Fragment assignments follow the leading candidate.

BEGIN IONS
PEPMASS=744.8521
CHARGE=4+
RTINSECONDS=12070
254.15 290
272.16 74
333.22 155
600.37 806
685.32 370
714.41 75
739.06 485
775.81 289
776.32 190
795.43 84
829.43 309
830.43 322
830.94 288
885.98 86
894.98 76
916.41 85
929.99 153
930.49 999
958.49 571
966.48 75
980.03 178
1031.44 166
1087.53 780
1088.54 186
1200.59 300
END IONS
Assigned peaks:
333.22: y3 +SVK
600.37: y6 +PGL
714.41: y7 +N
829.43: y8 +D
958.49: y9 +E
1087.53: y10 +E
1200.59: y11 +L
685.32: b6
916.41: b8 +C[+57.0215]A
775.81: b13 2+
Rank 1: LRDNADC[+57.0215]ADQEFDLLLEEDNPGLSVK
Posterior probability: 90%
PTMs: carbamidomethylation on C7 | Calculated mass: 2975.3818 Da | Backbone bonds with an ion: 10 of 25 | Taxon: Pseudomonas putida | Measured neutral mass: 2975.379 Da | Stretches of unproven order: L1-D6, C7-A8, D9-D13, P21-L23, S24-K26

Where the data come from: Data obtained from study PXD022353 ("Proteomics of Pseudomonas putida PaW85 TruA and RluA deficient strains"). Species sampled: Pseudomonas putida KT2440. The enzyme used for digestion was trypsin. Mass spectrometer: LTQ Orbitrap XL.